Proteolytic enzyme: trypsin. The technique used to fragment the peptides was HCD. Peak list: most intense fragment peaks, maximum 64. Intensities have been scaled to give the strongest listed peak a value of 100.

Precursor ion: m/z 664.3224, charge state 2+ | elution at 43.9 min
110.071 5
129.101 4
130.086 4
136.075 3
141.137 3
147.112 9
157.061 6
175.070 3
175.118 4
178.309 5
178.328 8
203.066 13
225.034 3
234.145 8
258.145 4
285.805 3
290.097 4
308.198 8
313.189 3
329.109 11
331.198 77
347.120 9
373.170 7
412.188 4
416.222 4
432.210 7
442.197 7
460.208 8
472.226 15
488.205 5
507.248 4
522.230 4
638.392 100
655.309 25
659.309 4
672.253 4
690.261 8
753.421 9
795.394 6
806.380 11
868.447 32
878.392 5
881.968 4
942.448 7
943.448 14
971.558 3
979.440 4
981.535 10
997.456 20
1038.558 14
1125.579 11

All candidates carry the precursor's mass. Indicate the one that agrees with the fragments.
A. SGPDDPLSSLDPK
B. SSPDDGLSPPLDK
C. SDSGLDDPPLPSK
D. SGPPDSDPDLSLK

C. Match counts for b and y ions: 1 for A, 2 for B, 15 for C and 1 for D.

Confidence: 99%
What each peak is: 129.10 y1-18, 130.09 y1-17, 147.11 y1, 175.07 a2, 203.07 b2, 234.15 y2, 258.15 int SGL, 290.10 b3, 308.20 int PPL, 313.19 y3-18, 329.11 b4-18, 331.20 y3, 347.12 b4, 373.17 int DSGL, 432.21 a5, 442.20 b5-18, 460.21 b5, 638.39 y6, 655.31 precursor-18^2+, 672.25 b7-18, 690.26 b7, 753.42 y7, 868.45 y8, 979.44 b10-18, 981.54 y9, 997.46 b10, 1038.56 y10, 1125.58 y11